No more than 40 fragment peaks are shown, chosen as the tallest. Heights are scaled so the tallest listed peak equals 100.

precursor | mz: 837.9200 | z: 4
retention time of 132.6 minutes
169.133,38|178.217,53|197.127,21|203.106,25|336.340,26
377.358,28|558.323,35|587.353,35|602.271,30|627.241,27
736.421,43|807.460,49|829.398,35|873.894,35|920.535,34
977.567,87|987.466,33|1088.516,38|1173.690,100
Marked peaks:
m/z 169.133: int(PV-CO)
m/z 197.127: int(PV)
m/z 587.353: y11++
m/z 602.271: b5
m/z 736.421: y6
m/z 807.460: y7
m/z 873.894: b16++
m/z 920.535: y8
m/z 977.567: y9
m/z 987.466: b18++
m/z 1173.690: y11
Call: GYMHIQC(cam)TKPDTVGSALNDSPVGLAAYILEK, probability 90%
Mods: carbamidomethylation on C7 | Molecular formula: C147H234N38O47S2 | Precursor mass error: -0.6 ppm | Intensity explained: 65% | Bond coverage: 8 of 30 | Species: Homo sapiens | Precursor neutral mass: 3347.651 Da | Peptide ends: one end was not made by the enzyme | Order taken from the database: G1-I5, Q6-A16, L17-N18, D19-S20, P21-V22, A26-K31

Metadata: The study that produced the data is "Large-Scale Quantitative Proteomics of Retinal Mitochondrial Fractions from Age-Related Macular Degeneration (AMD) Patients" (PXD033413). The sample was prepared from Homo sapiens. Conditions of this sample: material: retinal pigment epithelium, organelle-enriched fraction; clinical group: early AMD (Minnesota Grading System stage 2). Peptides were generated by digestion with trypsin. Instrument for these spectra: Orbitrap Fusion Lumos.